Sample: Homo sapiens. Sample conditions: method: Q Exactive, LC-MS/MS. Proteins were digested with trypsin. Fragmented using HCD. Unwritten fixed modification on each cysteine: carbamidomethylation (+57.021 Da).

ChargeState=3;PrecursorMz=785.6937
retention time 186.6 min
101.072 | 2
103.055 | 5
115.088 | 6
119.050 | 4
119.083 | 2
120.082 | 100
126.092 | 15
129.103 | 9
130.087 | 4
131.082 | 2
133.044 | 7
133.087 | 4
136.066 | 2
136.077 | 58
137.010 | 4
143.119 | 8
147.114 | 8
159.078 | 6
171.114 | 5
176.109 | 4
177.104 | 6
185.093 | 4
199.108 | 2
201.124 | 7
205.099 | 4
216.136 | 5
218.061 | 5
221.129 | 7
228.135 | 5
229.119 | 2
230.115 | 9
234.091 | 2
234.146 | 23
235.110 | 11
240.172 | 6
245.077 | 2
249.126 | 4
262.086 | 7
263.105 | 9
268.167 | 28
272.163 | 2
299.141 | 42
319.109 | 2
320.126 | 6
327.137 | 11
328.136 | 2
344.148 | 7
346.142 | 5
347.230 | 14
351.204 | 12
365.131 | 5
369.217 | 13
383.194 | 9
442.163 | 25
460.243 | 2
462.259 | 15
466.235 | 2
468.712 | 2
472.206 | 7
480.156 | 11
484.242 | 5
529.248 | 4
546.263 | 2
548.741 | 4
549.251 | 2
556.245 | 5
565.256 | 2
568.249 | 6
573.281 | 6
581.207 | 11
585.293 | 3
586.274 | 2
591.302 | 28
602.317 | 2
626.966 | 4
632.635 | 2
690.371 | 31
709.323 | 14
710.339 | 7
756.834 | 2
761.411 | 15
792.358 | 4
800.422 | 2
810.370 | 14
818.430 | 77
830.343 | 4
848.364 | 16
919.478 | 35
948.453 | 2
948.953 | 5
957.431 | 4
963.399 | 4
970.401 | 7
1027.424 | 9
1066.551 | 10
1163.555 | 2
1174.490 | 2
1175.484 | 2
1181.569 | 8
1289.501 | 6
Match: YYDPK[+42.0106]TCGFDFTGAVEDISK 55%; or [+42.0106]-YYDPKTCGFDFTGAVEDISK 45%
Too few site-determining ions to place the modification firmly.
Species: Homo sapiens | Measured neutral mass: 2354.059 Da
Ion assignments (top candidate): 120.082 -> immonium F, 818.430 -> y8, 136.077 -> immonium Y, 299.141 -> a2, 919.478 -> y9, 690.371 -> y6, 591.302 -> y5, 268.167 -> int. PK[+42.0106], 442.163 -> b3, 234.146 -> y2, 126.092 -> immonium K(ac)-NH3, 462.259 -> y4, 761.411 -> y7, 709.323 -> b5, 810.370 -> b6, 347.230 -> y3, 369.217 -> int. PK[+42.0106]T, 351.204 -> int. PK[+42.0106]T-H2O, 480.156 -> int. CGFD, 235.110 -> int. FD-CO, 327.137 -> b2, 1066.551 -> y10, 383.194 -> int. DPK[+42.0106], 263.105 -> int. FD, 230.115 -> int. TGA, 129.103 -> y1-H2O, 1027.424 -> b8, 147.114 -> y1, 1181.569 -> y11, 143.119 -> immonium K(ac), 262.086 -> int. TC, 970.401 -> b7, 221.129 -> int. FT-CO, 201.124 -> int. IS, 133.044 -> immonium C(cam), 344.148 -> int. VED, 159.078 -> int. TG, 240.172 -> int. PK[+42.0106]-CO, 177.104 -> int. GF-CO, 320.126 -> int. GFD, 365.131 -> int. CGF, 228.135 -> int. GAV, 216.136 -> y2-H2O, 218.061 -> int. CG, 484.242 -> int. DPK[+42.0106]T, 171.114 -> int. AV, 249.126 -> int. FT, 792.358 -> b6-H2O, 130.087 -> y1-NH3, 205.099 -> int. GF, 529.248 -> int. PK[+42.0106]TC, 1175.484 -> b9 isotope, 245.077 -> int. ED, 131.082 -> int. TG-CO, 948.453 -> y17-H2O 2+, 229.119 -> int. VE, 460.243 -> y9 2+, 1174.490 -> b9, 319.109 -> int. TCG, 272.163 -> int. K[+42.0106]T, 234.091 -> int. TC-CO, 1163.555 -> y11-H2O, 800.422 -> y8-H2O